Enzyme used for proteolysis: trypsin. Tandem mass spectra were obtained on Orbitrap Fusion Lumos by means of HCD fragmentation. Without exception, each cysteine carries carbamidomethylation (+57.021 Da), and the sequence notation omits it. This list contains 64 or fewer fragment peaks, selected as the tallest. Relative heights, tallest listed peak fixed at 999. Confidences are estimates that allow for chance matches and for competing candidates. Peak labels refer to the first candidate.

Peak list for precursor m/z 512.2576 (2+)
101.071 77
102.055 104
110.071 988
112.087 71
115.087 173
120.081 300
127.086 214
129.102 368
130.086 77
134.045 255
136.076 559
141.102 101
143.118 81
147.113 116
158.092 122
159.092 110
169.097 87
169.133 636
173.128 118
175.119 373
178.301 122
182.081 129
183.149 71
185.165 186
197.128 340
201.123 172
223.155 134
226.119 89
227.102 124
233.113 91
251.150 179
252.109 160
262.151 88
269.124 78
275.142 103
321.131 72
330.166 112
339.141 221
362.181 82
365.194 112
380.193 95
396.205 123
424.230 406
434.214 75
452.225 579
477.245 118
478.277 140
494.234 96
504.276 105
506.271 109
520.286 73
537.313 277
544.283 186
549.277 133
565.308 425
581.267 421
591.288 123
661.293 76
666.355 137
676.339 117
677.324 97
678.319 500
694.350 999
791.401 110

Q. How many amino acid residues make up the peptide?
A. It contains 9 residues.

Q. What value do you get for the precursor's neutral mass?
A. 1022.501 Da = 2 × (m/z − 1.00728).

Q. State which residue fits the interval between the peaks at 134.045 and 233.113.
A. Between the peaks lies a gap of 99.068, matching valine (V), for which the residue mass is 99.068.

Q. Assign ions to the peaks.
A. 102.055: immonium E, 110.071: immonium H, 134.045: y1, 173.128: a2, 201.123: b2, 233.113: y2, 321.131: internal SNH-18, 330.166: y3, 339.141: internal SNH, 362.181: internal HLE-18, 365.194: internal NHL, 380.193: internal HLE, 396.205: b7(2+), 424.230: a4, 434.214: b4-18, 452.225: b4, 477.245: internal HLEP, 494.234: internal NHLE, 537.313: a5, 565.308: b5, 666.355: a6, 676.339: b6-18, 677.324: b6-17, 694.350: b6, 791.401: b7

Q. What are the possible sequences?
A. LSNHLEPVD [very high, 99%]

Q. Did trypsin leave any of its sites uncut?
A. None.